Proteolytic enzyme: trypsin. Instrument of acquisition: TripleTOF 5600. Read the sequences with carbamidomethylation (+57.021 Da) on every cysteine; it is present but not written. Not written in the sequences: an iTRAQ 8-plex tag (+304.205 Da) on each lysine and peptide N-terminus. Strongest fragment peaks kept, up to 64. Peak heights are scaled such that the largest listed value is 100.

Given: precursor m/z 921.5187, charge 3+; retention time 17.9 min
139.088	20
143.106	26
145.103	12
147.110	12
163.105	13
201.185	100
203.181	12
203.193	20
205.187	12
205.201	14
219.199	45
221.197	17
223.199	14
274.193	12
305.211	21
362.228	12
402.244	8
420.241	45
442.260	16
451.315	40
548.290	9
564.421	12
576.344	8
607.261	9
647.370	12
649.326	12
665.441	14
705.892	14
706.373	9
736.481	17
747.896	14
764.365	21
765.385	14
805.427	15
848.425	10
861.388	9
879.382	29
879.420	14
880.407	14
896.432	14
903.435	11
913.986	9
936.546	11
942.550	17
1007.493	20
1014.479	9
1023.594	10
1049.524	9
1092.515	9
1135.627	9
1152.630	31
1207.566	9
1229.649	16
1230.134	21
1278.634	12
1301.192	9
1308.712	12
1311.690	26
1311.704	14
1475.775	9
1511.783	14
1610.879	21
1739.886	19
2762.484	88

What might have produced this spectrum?
DQTDDKVTVESAEATLK
Posterior probability: 99%
Competing matches: none

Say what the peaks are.
451.315 (y1), 665.441 (y3), 736.481 (y4), 936.546 (y6), 1023.594 (y7), 1152.630 (y8), 942.550 (y12++), 420.241 (b1), 548.290 (b2), 764.365 (b4), 879.382 (b5), 1311.704 (b6), 705.892 (b7++), 1511.783 (b8), 1610.879 (b9), 1739.886 (b10), 913.986 (b11++), 1049.524 (b14++), 274.193 (y2-NH3++), 1135.627 (y8-NH3), 861.388 (b5-H2O), 747.896 (b8-NH3++), 2762.484 (p), 305.211 (whole tag)

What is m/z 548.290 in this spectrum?
Peak at m/z 548.290, assigned b2: the first 2 residues (DQ), charge 1+.